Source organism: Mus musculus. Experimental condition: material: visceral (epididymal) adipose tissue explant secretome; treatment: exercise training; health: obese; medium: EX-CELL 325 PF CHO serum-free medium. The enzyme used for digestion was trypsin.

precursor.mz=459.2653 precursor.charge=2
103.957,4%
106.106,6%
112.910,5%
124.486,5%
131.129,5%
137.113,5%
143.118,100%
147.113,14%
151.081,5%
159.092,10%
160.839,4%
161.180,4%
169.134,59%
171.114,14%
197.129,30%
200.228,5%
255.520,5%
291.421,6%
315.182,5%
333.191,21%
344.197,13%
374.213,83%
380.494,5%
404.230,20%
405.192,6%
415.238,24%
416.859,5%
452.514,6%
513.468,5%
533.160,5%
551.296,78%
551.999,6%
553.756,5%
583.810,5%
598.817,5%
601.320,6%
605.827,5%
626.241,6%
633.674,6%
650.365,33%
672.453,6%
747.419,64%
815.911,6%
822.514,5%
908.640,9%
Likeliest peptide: GIPVFAWK
Estimated confidence: 0.99
Alternatives: none close
Error: -1.1 ppm | Matched intensity: 75% | Bond coverage: 6 of 7 | Measured neutral mass: 916.516 Da | Order taken from the database: G1-I2
Assignments: {"143.118": "a2", "374.213": "y6^2", "551.296": "y4", "747.419": "y6", "169.134": "int PV-28", "650.365": "y5", "197.129": "int PV", "333.191": "y2", "404.230": "y3", "147.113": "y1", "171.114": "b2", "344.197": "int PVF", "159.092": "immonium W", "405.192": "int FAW", "315.182": "y2-18"}